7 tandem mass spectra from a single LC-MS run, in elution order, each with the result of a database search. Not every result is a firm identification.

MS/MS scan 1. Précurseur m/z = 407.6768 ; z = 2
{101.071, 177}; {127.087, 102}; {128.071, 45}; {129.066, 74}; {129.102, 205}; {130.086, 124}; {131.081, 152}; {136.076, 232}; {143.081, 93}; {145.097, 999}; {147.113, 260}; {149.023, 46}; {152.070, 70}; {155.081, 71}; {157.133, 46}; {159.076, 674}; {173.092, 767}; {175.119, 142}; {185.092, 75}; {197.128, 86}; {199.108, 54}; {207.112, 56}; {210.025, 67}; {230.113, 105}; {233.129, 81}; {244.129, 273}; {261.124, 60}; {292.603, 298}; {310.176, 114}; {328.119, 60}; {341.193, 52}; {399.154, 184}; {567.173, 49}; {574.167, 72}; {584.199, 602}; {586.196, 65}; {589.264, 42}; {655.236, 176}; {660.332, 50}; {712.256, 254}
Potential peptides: no reliable match

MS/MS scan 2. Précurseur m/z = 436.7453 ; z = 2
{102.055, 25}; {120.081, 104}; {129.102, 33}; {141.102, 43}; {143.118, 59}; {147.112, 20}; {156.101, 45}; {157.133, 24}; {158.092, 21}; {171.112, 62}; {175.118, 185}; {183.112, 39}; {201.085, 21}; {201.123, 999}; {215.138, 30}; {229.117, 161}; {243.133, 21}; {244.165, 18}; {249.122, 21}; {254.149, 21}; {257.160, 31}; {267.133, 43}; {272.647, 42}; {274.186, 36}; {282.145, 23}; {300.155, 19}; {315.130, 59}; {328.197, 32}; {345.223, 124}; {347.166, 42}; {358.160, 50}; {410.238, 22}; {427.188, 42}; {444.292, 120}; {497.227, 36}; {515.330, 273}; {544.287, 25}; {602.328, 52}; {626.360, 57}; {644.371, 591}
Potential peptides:
1. DIEAVAVR (0.98)
Error: -0.3 ppm; Cleavages seen: 6 of 7; Protein match: Inositol-1-monophosphatase (AXG93_960s1130, A0A176VF29); Position in protein: 52-59; Species: Marchantia polymorpha
Annotated peaks: 102.055 [immonium E]; 143.118 [AV-CO internal]; 158.092 [y1-NH3+]; 171.112 [AV internal]; 175.118 [y1+]; 201.085 [EA internal]; 201.123 [a2+]; 215.138 [IE-CO internal]; 229.117 [b2+]; 243.133 [IE internal]; 257.160 [y2-NH3+]; 274.186 [y2+]; 282.145 [EAV-H2O internal]; 300.155 [EAV internal]; 328.197 [y3-NH3+]; 345.223 [y3+]; 358.160 [b3+]; 444.292 [y4+]; 515.330 [y5+]; 626.360 [y6-H2O+]; 644.371 [y6+]

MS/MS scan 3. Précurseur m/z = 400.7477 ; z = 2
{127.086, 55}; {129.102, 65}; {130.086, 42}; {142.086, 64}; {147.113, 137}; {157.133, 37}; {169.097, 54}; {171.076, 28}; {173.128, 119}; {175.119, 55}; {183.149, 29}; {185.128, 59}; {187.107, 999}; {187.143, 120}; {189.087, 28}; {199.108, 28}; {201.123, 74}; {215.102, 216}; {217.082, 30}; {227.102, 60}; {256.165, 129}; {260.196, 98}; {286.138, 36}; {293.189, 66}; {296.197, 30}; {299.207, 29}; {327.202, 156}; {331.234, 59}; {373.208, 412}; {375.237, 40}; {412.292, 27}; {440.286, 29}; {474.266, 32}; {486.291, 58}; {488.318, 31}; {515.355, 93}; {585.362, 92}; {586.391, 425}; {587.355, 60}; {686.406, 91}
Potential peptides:
1. DVALAALK (0.70)
2. another sequence or form (0.30)
Annotated peaks: 129.102 [y1-H2O+]; 130.086 [y1-NH3+]; 147.113 [y1+]; 157.133 [AL-CO internal]; 185.128 [AL internal]; 187.107 [a2+]; 215.102 [b2+]; 256.165 [ALA internal]; 260.196 [y2+]; 286.138 [b3+]; 327.202 [ALAA internal]; 331.234 [y3+]; 515.355 [y5+]; 586.391 [y6+]

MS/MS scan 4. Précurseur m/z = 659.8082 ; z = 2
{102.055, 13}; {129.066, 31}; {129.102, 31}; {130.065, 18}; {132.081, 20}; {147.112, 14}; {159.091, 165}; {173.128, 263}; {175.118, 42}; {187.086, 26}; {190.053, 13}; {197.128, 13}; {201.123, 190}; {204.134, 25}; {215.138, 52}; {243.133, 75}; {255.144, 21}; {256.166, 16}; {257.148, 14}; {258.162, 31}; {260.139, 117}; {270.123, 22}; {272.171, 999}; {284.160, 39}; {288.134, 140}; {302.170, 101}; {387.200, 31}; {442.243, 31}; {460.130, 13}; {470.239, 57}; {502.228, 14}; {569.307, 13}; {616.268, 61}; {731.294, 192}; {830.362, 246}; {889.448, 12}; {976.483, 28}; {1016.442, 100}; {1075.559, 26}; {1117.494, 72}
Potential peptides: none found
Part of the spectrum fits: SLTWVDNDDPR [z=2] - 175.118 [y1+]; 201.123 [b2+]; 272.171 [y2+]; 302.170 [b3+]; 387.200 [y3+]; 502.228 [y4+]; 616.268 [y5+]; 731.294 [y6+]; 830.362 [y7+]; 1016.442 [y8+]; 1117.494 [y9+]

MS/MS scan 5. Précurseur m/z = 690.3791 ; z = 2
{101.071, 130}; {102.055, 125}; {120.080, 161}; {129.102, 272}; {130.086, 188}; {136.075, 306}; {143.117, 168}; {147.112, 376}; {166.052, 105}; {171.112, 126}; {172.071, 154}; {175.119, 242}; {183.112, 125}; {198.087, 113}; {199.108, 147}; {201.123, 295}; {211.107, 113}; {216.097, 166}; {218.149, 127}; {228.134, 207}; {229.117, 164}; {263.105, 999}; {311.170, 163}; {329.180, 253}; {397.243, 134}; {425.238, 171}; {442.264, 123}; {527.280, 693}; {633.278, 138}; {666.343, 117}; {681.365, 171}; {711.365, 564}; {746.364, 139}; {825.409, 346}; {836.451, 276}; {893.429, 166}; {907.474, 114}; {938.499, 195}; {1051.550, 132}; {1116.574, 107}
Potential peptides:
1. QSLLLNPSPPDAK (0.99)
Error: -1.4 ppm; Cleavages seen: 8 of 12; Protein match: Tetratricopeptide repeat protein (AXG93_1112s1320, A0A176WB09); Position in protein: 194-206; Species: Marchantia polymorpha
Annotated peaks: 101.071 [a1+]; 129.102 [y1-H2O+]; 130.086 [y1-NH3+]; 147.112 [y1+]; 198.087 [b2-H2O+]; 201.123 [y2-NH3+]; 216.097 [b2+]; 218.149 [y2+]; 228.134 [LN internal]; 311.170 [b3-H2O+]; 329.180 [b3+]; 425.238 [b4-NH3+]; 442.264 [b4+]; 527.280 [y5+]; 711.365 [y7+]; 825.409 [y8+]; 836.451 [b8-NH3+]

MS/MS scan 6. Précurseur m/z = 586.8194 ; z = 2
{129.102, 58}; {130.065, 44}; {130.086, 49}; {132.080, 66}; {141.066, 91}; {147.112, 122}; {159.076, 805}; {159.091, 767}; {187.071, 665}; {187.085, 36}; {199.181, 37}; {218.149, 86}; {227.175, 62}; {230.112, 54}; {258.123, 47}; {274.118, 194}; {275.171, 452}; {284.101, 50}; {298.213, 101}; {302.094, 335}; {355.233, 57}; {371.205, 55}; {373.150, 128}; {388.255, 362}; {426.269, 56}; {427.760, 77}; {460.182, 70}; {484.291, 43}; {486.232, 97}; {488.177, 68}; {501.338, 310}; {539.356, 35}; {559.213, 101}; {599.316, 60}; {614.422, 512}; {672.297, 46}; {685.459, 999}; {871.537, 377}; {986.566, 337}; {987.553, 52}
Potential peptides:
1. DADWALLIGAK (0.90)
Error: +0.4 ppm; Cleavages seen: 9 of 10
Annotated peaks: 129.102 [y1-H2O+]; 130.086 [y1-NH3+]; 147.112 [y1+]; 159.076 [a2+]; 159.091 [immonium W]; 187.071 [b2+]; 199.181 [LL-CO internal]; 218.149 [y2+]; 227.175 [LL internal]; 258.123 [WA internal]; 275.171 [y3+]; 298.213 [ALL internal]; 302.094 [b3+]; 355.233 [LIGA internal]; 371.205 [WAL internal]; 373.150 [ADW internal]; 388.255 [y4+]; 427.760 [y8-NH3++]; 460.182 [a4+]; 484.291 [WALL internal]; 486.232 [DWAL internal]; 488.177 [b4+]; 501.338 [y5+]; 559.213 [b5+]; 614.422 [y6+]; 672.297 [b6+]; 685.459 [y7+]; 871.537 [y8+]; 986.566 [y9+]

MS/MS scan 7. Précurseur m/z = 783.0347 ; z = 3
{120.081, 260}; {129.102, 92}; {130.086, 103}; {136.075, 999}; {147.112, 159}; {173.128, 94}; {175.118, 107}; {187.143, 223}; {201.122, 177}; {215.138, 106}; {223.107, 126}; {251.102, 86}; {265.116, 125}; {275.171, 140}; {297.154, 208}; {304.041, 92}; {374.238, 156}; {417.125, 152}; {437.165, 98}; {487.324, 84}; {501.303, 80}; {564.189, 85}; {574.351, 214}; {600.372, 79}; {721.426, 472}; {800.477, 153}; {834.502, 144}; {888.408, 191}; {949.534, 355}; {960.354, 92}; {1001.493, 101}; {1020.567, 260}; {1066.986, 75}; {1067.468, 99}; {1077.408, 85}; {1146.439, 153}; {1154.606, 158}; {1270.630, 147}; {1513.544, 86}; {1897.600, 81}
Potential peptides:
1. SGSSDDLNDSVSYADLFSIVQK (0.90)
Error: -1.7 ppm; Cleavages seen: 10 of 21; Protein match: 7,8-dihydroneopterin aldolase (AXG93_4332s1090, A0A176W3K1); Position in protein: 115-136; Species: Marchantia polymorpha
Annotated peaks: 120.081 [immonium F]; 129.102 [y1-H2O+]; 130.086 [y1-NH3+]; 136.075 [immonium Y]; 147.112 [y1+]; 173.128 [SI-CO internal]; 201.122 [SI internal]; 223.107 [SY-CO internal]; 251.102 [SY internal]; 275.171 [y2+]; 374.238 [y3+]; 437.165 [SYAD internal]; 487.324 [y4+]; 574.351 [y5+]; 721.426 [y6+]; 834.502 [y7+]; 949.534 [y8+]; 960.354 [b10-H2O+]; 1020.567 [y9+]; 1077.408 [b11+]; 1146.439 [b12-H2O+]

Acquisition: organism=Marchantia polymorpha. Experimental condition: run type: fraction series; material: thallus with rhizoids; pooled conditions: Tak-1, Tak-2, Mpfer-1, Mpmri-1; extract: strong cation exchange fractionation; fraction: SCX fraction 5. enzyme=trypsin. Precursors were fragmented using HCD; instrument: Q Exactive Plus.